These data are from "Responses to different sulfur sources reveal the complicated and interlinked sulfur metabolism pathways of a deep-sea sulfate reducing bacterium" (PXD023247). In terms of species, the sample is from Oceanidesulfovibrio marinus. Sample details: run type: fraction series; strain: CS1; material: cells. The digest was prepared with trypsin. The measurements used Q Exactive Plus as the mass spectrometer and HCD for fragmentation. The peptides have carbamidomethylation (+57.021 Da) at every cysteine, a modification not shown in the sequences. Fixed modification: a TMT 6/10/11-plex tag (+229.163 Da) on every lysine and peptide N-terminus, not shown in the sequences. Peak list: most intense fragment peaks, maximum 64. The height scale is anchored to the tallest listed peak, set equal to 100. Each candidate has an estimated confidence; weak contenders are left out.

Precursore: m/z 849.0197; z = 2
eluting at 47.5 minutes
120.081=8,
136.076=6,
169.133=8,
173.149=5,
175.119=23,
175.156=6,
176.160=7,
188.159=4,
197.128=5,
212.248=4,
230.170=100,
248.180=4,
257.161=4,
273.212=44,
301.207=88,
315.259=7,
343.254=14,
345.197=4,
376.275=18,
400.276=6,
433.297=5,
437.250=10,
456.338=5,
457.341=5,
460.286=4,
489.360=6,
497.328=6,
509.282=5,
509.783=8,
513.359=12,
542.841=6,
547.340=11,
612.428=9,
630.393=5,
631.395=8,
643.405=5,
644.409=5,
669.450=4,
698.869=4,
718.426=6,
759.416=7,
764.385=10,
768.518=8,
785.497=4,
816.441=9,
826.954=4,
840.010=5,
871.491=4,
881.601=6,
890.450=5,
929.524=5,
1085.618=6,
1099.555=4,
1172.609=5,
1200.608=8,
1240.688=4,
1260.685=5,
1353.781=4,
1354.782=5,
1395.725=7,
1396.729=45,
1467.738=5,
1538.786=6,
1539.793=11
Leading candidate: GLLVGVIGPN[Deamidated]GGGK 0.55; alternatively LGLVGVIGPN[Deamidated]GGGK 0.40
These differ by one swap of neighbours.
Assigned peaks under the best match: 376.275 -> y1 +K; 433.297 -> y2 +G; 547.340 -> y4 +GG; 759.416 -> y6 +PN[Deamidated]; 816.441 -> y7 +G; 929.524 -> y8 +I; 1085.618 -> y10 +GV; 400.276 -> b2 +GL; 513.359 -> b3 +L; 612.428 -> b4 +V; 669.450 -> b5 +G; 768.518 -> b6 +V; 881.601 -> b7 +I; 840.010 -> p-H2O(2+); 230.170 -> intact tag